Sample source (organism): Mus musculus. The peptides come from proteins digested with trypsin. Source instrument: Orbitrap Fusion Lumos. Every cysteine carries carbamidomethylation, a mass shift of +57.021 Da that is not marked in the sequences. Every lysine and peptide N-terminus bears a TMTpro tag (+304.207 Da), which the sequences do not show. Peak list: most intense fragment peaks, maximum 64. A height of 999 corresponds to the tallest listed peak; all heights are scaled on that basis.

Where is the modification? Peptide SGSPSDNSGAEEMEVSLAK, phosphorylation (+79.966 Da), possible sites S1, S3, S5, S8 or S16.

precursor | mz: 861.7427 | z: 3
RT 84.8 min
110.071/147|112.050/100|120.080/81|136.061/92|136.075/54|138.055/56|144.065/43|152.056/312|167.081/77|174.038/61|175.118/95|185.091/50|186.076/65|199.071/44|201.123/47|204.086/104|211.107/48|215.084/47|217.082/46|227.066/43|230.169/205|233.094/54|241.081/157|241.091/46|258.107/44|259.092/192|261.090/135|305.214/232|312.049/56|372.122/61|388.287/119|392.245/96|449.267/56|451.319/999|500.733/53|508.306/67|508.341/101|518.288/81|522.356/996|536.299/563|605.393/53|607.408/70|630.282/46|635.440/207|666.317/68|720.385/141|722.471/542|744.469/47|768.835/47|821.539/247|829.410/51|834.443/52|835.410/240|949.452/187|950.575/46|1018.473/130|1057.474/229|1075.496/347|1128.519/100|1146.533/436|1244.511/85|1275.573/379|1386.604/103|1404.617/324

Position of the modification: S8. Written out: SGSPSDNS[+79.9663]GAEEMEVSLAK. Ion(s) b5 at 720.385, b6 at 835.410 and b7 at 949.452: match for S8, no match for S5. It is S8, and not S3, that fits b3 at 536.299, b6 at 835.410 and b7 at 949.452. The site that agrees with b3 at 536.299, b6 at 835.410 and b7 at 949.452 is S8 and not S1.

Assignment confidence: 99%
Annotation: y1 at 451.319 | y2 at 522.356 | b3 at 536.299 | y4 at 722.471 | b10-H3PO4 at 1146.533 | b11-H3PO4 at 1275.573 | b9-H3PO4 at 1075.496 | b12-H3PO4 at 1404.617 | y5 at 821.539 | b6 at 835.410 | tag ion at 305.214 | y3 at 635.440 | int EE at 259.092 | b7 at 949.452 | int EE-H2O at 241.081 | b5 at 720.385 | int EM at 261.090 | b8-H3PO4 at 1018.473 | b1 at 392.245 | b10 at 1244.511 | b3-H2O at 518.288 | int SP-H2O at 167.081 | a3 at 508.306 | b2 at 449.267 | int EM-CO at 233.094 | int SP at 185.091 | int SL at 201.123 | y6 at 950.575 | int GAE at 258.107